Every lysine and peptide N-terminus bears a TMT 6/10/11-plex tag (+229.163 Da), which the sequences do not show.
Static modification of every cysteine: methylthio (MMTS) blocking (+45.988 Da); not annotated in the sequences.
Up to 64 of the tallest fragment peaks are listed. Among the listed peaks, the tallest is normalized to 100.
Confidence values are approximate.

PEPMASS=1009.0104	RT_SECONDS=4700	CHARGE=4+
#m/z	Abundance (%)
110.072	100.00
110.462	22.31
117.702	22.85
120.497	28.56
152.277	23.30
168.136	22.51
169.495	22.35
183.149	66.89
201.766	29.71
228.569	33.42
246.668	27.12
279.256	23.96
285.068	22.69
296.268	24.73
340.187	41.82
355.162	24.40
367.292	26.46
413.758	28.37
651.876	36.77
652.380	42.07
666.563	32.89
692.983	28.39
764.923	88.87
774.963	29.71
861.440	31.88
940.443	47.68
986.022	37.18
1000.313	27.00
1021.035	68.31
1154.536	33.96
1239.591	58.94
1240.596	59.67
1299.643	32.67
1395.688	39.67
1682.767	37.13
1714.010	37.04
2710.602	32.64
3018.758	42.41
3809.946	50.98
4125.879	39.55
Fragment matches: 940.443: y8 | 1239.591: y11 | 1395.688: y13 | 651.876: b11^2 | 764.923: b13^2 | 1021.035: b19^2 | 340.187: int(PLE) | 110.072: imm. H | 652.380: b11^2 13C | 1240.596: y11 13C
Call: WLAPGVLHGAAPEPEGTGAPLEEEGVGLEEEEGLHAR
Confidence in the match: 60%
Neutral mass: 4032.012 Da

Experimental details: The sample derives from Oryctolagus cuniculus. Sample conditions: strain: New Zealand White; material: left ventricular myocardium; tmt channels: daunorubicin-treated and saline control, 3 animals each. Enzyme used for proteolysis: trypsin. The instrument was Q Exactive, and the fragmentation method was HCD.